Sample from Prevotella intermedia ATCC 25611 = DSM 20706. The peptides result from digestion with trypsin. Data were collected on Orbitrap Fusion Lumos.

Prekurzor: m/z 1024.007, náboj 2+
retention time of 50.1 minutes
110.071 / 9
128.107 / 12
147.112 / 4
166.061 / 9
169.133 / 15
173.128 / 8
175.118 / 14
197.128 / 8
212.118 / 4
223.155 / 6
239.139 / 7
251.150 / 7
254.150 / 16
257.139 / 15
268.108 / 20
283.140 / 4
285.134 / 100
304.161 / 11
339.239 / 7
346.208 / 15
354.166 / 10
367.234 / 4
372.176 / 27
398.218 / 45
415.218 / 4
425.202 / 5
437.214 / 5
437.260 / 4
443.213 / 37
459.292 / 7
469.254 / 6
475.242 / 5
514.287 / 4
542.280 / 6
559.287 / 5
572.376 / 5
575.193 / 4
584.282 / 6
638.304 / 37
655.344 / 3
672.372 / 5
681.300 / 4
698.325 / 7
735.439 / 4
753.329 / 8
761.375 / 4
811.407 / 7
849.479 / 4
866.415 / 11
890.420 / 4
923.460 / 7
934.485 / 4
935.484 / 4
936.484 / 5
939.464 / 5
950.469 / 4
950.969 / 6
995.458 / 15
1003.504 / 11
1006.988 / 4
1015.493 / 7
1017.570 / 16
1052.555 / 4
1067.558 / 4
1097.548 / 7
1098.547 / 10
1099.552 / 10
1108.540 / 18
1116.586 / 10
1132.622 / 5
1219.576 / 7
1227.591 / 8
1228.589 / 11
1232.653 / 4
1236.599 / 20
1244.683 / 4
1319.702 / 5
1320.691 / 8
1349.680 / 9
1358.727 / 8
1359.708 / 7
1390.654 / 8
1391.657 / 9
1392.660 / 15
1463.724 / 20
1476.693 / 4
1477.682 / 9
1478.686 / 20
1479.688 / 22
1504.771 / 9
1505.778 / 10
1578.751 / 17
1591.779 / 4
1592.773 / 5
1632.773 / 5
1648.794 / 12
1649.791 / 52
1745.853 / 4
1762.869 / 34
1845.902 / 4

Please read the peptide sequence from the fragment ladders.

The precursor, m/z 1024.007 with charge state 2+, has neutral mass 2045.999 Da.

y series | from C-terminus | start H2O + H+ (19.018):
y1 175.118: +156.100 = R
y3 475.242: +300.124 = a gap, perhaps H + Y, or N + W
y4 638.304: +163.062 = Y
y5 753.329: +115.025 = D
y6 866.415: +113.086 = L/I
y7 995.458: +129.043 = E
y8 1108.540: +113.082 = L/I
y9 1236.599: +128.059 = Q
y10 1349.680: +113.081 = L/I
y11 1463.724: +114.044 = N
y12 1578.751: +115.027 = D
y13 1649.791: +71.040 = A
y14 1762.869: +113.078 = L/I
The whole peptide (MH+) lies 284.14 above the last y ion, matching a gap, perhaps F + H

Starting from a proton (1.007), the b series reads from the N-terminus:
b2 285.134: +284.127 = a gap, perhaps F + H
b3 398.218: +113.084 = L/I
b4 469.254: +71.036 = A
b5 584.282: +115.028 = D
b6 698.325: +114.043 = N
b7 811.407: +113.082 = L/I
b8 939.464: +128.057 = Q
b9 1052.555: +113.091 = L/I

So far the sequence reads {284.127}LADNLQLELDY{300.124}R, with masses in place of the unread parts. Mass does not tell L from I, so L stands for either.

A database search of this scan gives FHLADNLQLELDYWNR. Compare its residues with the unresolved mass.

284.127 = FH (calculated 284.127)
300.124 = WN (calculated 300.122)
The whole peptide comes to 2045.996 Da, against 2045.999 measured.

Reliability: confident
Peak labels: 285.134 [b2], 1649.791 [y13], 398.218 [b3], 638.304 [y4], 1762.869 [y14], 1463.724 [y11], 1236.599 [y9], 1108.540 [y8], 1578.751 [y12], 257.139 [a2], 995.458 [y7], 175.118 [y1], 866.415 [y6], 110.071 [imm(H)], 1349.680 [y10], 753.329 [y5], 698.325 [b6], 251.150 [internal HL], 1015.493 [prec-NH3^2], 811.407 [b7], 1219.576 [y9-NH3], 223.155 [internal HL-CO], 584.282 [b5], 950.969 [y15^2 M+1], 469.254 [b4], 939.464 [b8], 475.242 [y3], 1632.773 [y13-NH3], 437.214 [internal HLAD], 950.469 [y15^2], 681.300 [b6-NH3], 1745.853 [y14-NH3], 1052.555 [b9]
Another precursor seems to contribute: DNSEEINKLLEQTLDER/2 at m/z 1023.50, with 304.161 [y2], 575.193 [b5], 761.375 [y6], 890.420 [y7], 1003.504 [y8], 1116.586 [y9], 1244.683 [y10], 1358.727 [y11]